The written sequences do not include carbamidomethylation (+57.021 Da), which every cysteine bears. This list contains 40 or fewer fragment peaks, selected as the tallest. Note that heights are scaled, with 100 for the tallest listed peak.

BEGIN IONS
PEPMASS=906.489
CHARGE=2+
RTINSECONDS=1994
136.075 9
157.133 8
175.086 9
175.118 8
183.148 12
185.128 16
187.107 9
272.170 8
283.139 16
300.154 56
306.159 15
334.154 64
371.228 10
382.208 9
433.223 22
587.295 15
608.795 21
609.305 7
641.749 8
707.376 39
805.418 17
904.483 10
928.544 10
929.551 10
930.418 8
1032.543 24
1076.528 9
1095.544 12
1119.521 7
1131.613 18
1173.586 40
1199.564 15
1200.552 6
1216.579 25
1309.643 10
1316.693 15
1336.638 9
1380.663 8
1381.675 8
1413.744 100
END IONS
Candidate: AIDVPGQVQVYELQPR - 0.99
Modifications: none; Chemical formula: C81H130N22O25; Share of listed intensity explained: 49%; Cleavages seen: 10 of 15; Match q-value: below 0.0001; Protein: BAG family molecular chaperone regulator 3 (BAG3, A0A8C0TS59); Protein positions: 502-517; Species: Canis lupus
Peak annotations: 175.118 y1, 272.170 y2, 805.418 y6, 904.483 y7, 1032.543 y8, 1131.613 y9, 1316.693 y11, 1413.744 y12, 707.376 y12 2+, 185.128 b2, 300.154 b3, 157.133 a2, 283.139 internal-PGQ, 382.208 internal-VPGQ, 136.075 immonium Y

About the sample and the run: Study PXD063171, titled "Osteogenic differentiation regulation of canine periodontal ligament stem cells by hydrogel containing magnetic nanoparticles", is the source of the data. Sample source (organism): Canis lupus lupus. Recorded for this sample: material: periodontal ligament stem cells. Cleaved with trypsin. Data acquired on Q Exactive.